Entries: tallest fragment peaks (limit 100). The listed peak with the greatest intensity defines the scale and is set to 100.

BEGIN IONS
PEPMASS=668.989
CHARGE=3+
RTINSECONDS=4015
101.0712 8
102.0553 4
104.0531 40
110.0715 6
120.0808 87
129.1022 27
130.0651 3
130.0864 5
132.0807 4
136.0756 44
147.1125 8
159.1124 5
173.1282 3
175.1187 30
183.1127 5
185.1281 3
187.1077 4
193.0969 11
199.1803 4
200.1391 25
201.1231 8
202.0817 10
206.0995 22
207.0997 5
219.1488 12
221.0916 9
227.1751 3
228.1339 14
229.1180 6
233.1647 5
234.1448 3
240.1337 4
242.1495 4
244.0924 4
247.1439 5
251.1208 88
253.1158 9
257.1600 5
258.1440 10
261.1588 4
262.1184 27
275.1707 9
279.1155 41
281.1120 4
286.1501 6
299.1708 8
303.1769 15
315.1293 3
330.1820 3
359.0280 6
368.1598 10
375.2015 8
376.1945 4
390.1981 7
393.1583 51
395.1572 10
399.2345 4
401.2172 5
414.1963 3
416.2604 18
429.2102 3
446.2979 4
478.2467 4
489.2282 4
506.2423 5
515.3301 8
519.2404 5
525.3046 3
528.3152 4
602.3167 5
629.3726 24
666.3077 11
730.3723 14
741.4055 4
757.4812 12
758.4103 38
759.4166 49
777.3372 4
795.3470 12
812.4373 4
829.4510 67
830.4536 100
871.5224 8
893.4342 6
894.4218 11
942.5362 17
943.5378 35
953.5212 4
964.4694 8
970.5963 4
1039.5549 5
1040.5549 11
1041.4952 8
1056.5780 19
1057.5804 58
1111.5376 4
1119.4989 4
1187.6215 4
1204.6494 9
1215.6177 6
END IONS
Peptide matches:
- KTGDSLQYAFVEFEDQK | confident
PTMs: none
Elemental formula: C90H133N21O31
Intensity explained: 28%
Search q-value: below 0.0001
Protein match: Peptidyl-prolyl cis-trans isomerase (Ppil4, Q9XYZ6)
Residues the ladder does not order: K1-S5
Fragment ions:
  101.0712 Imm-Q
  102.0553 Imm-E
  120.0808 Imm-F
  129.1022 y1-H2O
  130.0864 y1-NH3
  136.0756 Imm-Y
  147.1125 y1
  251.1208 y4-H2O^2+
  257.1600 y2-H2O
  258.1440 y2-NH3
  275.1707 y2
  390.1981 y3
  489.2282 b5
  519.2404 y4
  602.3167 b6
  666.3077 y5
  730.3723 b7
  777.3372 y6-H2O
  795.3470 y6
  893.4342 b8
  894.4218 y7
  964.4694 b9
  1041.4952 y8
  1111.5376 b10

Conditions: Material from Drosophila melanogaster was analysed. Proteins were proteolysed with trypsin. MS2 spectra: HCD, acquired on Q Exactive.